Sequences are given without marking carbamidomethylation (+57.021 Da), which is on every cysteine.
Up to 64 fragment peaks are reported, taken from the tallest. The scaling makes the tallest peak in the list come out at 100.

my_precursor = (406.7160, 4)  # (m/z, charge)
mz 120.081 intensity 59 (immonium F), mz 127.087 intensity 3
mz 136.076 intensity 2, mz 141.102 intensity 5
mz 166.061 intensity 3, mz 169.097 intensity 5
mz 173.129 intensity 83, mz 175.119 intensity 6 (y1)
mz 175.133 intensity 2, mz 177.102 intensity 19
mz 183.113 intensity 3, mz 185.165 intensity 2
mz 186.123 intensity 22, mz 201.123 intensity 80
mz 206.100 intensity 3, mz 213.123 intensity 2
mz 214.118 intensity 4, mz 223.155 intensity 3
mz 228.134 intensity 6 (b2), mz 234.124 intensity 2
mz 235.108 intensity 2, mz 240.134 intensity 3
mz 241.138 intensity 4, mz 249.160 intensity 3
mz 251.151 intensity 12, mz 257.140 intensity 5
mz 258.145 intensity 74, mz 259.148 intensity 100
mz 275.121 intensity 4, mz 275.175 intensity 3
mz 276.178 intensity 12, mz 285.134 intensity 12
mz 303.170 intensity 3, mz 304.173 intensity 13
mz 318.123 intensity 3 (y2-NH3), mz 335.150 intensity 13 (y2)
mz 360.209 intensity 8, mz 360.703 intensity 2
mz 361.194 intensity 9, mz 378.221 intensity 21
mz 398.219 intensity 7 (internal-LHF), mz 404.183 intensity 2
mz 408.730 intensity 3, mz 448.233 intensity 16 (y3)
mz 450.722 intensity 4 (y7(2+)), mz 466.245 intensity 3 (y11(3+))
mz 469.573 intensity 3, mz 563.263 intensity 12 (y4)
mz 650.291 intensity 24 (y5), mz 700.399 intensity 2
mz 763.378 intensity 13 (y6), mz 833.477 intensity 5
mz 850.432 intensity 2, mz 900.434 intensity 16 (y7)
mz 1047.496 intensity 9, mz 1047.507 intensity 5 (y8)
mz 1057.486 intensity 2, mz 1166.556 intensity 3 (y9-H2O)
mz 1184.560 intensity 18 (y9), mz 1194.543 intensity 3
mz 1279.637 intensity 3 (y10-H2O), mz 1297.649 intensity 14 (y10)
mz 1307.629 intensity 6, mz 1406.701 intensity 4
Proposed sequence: LNVLHFHLSDLCR, 99%
Modified residues: only the fixed ones; Molecular formula: C72H114N22O19S; Monoisotopic mass: 1622.8351 Da; Error: -0.1 ppm; Share of listed intensity explained: 28%; Bond coverage: 11 of 12; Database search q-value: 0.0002; Organism: Nematostella vectensis; Residues whose order the peaks leave open: L1-N2

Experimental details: Sample source (organism): Nematostella vectensis. The protease used was trypsin. Instrument used: Q Exactive. Fragments with a clear isotope pattern were recalculated as singly charged ions.